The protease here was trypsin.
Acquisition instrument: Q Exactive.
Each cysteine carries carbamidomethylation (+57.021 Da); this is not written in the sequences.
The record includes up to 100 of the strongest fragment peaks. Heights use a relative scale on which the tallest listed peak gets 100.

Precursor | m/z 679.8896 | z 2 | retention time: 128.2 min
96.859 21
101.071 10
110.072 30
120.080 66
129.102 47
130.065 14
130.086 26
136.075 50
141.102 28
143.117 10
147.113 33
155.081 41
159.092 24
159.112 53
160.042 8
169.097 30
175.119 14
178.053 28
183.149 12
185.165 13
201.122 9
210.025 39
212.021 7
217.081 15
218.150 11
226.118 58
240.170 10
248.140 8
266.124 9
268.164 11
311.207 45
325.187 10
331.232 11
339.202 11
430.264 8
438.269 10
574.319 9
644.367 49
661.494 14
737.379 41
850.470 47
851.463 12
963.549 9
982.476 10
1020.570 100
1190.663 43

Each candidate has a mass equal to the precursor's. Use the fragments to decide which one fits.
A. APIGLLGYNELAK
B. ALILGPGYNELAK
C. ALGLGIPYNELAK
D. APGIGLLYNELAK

APGIGLLYNELAK, labeled D. Matches among the b and y ions: 10 for A, 6 for B, 6 for C and 13 for D.

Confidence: secure
Assignments: 1020.570: y9 | 226.118: b3 | 136.075: Imm-Y | 644.367: y12++ | 129.102: y1-H2O | 850.470: y7 | 311.207: a4 | 1190.663: y11 | 737.379: y6 | 155.081: internal PG | 147.113: y1 | 169.097: b2 | 141.102: a2 | 130.086: y1-NH3 | 218.150: y2 | 268.164: internal PGI | 339.202: b4 | 331.232: y3 | 325.187: internal PGIG | 438.269: internal PGIGL | 201.122: y2-NH3 | 963.549: y8 | 574.319: y5